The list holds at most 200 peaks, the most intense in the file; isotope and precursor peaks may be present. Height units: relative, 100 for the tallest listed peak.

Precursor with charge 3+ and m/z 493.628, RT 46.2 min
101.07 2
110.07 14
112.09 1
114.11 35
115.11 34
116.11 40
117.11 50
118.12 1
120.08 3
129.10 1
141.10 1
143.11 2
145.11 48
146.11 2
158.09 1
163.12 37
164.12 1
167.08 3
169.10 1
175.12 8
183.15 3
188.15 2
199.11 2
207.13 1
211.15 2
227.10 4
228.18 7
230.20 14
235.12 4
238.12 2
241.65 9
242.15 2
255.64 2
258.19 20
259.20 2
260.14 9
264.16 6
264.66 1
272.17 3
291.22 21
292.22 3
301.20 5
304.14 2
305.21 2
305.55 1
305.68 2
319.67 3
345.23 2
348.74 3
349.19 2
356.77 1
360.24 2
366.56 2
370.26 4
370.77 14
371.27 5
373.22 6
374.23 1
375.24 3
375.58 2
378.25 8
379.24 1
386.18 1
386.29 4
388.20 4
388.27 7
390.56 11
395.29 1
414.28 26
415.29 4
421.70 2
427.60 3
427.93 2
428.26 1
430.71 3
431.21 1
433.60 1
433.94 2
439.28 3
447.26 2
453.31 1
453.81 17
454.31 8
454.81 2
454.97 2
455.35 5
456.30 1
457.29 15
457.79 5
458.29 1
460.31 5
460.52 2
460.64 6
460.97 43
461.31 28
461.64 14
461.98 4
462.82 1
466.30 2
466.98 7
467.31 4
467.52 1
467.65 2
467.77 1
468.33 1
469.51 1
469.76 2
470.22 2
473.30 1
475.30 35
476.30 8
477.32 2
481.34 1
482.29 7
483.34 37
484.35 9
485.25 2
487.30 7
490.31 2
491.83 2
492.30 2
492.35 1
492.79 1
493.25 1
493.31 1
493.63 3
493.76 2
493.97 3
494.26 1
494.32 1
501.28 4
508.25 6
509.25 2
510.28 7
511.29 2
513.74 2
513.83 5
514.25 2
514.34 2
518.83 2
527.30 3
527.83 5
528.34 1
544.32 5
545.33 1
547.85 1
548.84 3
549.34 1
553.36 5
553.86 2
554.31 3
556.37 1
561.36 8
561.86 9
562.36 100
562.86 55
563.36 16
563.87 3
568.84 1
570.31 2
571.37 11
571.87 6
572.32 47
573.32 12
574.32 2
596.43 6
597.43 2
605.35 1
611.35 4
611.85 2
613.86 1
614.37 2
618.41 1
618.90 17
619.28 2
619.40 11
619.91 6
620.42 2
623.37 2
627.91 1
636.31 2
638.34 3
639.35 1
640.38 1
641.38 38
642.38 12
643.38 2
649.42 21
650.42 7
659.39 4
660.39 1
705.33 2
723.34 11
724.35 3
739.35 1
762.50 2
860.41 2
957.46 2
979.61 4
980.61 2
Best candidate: (itraq4)-IPLK(itraq4)PS(ph)PSK(itraq4)
Confidence: very high
Chemical formula: C57[13C]9H116N14[15N]3O18P
Calculated mass: 1477.8635 Da
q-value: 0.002
Measured neutral mass: 1477.862 Da
Order taken from the database: P2-L3, P5-S6
Marked peaks: 291.22 (y1) | 378.25 (y2) | 475.30 (y3) | 739.35 (y5) | 611.35 (y8(2+)) | 258.19 (b1) | 468.33 (b3) | 370.77 (b4(2+)) | 360.24 (y2-H2O) | 457.29 (y3-H2O) | 544.32 (y4-H3PO4) | 641.38 (y5-H3PO4) | 513.83 (y7-H3PO4(2+)) | 554.31 (y7-NH3(2+)) | 562.36 (y8-H3PO4(2+)) | 453.81 (b6-H3PO4(2+)) | 230.20 (a1) | 460.97 (precursor-H3PO4(3+)) | 493.63 (precursor(3+)) | 483.34 (PLK(itraq4) internal) | 145.11 (tag ion) | 114.11 (reporter ion) | 115.11 (reporter ion) | 116.11 (reporter ion) | 117.11 (reporter ion) | 118.12 (reporter ion+i) | 146.11 (tag ion+i) | 259.20 (b1+i) | 292.22 (y1+i) | 371.27 (b4(2+)+i) | 454.31 (b6-H3PO4(2+)+i) | 454.81 (b6-H3PO4(2+)+2i) | 458.29 (y3-H2O+i) | 461.31 (precursor-H3PO4(3+)+i) | 461.64 (precursor-H3PO4(3+)+2i) | 461.98 (precursor-H3PO4(3+)+3i) | 476.30 (y3+i) | 477.32 (y3+2i) | 484.35 (PLK(itraq4) internal+i) | 493.97 (precursor(3+)+i) | 514.34 (y7-H3PO4(2+)+i) | 545.33 (y4-H3PO4+i) | 562.86 (y8-H3PO4(2+)+i) | 563.36 (y8-H3PO4(2+)+2i) | 563.87 (y8-H3PO4(2+)+3i) | 611.85 (y8(2+)+i) | 642.38 (y5-H3PO4+i) | 643.38 (y5-H3PO4+2i)

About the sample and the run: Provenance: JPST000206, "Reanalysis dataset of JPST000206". This one is from Homo sapiens. Sample details: strain: HCT116; material: cells; extract: IMAC phosphopeptide enrichment; itraq mix: metastatic clone (116, 117) and non-metastatic parent clone (114, 115). The digestion used trypsin. Instrument = LTQ Orbitrap Velos.